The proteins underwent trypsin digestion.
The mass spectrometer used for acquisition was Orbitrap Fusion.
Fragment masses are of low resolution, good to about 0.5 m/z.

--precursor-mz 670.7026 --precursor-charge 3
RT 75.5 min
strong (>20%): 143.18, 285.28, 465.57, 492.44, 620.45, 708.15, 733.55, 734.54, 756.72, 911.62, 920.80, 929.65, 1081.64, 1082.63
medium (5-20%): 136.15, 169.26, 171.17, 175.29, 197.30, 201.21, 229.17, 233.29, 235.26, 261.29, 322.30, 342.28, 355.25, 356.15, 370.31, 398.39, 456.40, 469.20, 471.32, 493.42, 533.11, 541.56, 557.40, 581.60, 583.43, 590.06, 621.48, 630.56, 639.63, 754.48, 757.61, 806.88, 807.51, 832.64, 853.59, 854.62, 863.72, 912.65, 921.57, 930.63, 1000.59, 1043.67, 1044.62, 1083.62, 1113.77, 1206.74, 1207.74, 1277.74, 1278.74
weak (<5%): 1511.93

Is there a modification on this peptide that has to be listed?
None.

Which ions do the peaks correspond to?
y1 (175.29), y2 (322.30), y4 (492.44), y5 (620.45), y6 (733.55), y7 (832.64), y8 (929.65), y8^2+ (465.57), y9 (1043.67), y10 (1206.74), y12^2+ (708.15), y13 (1511.93), y13^2+ (756.72), y14^2+ (806.88), y15^2+ (863.72), y16^2+ (920.80), b2 (171.17), b3 (285.28), b4 (398.39), b10 (1081.64), b10^2+ (541.56), b11^2+ (590.06), a2 (143.18), a4 (370.31), a5 (471.32), b12-H2O^2+ or y11-H2O^2+ (630.56), y11^2+ or b12^2+ (639.63), y8-H2O or y16-H2O^2+ (911.62), y11 or b12 (1277.74), imm(Y) (136.15), y4 iso1 (493.42), y5 iso1 (621.48), y6 iso1 (734.54), y8 iso1 (930.63), b10 iso1 (1082.63), y10 iso1 (1207.74)

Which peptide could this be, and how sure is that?
1. GINLTPHAYNPVIQGLFR (high, 99%)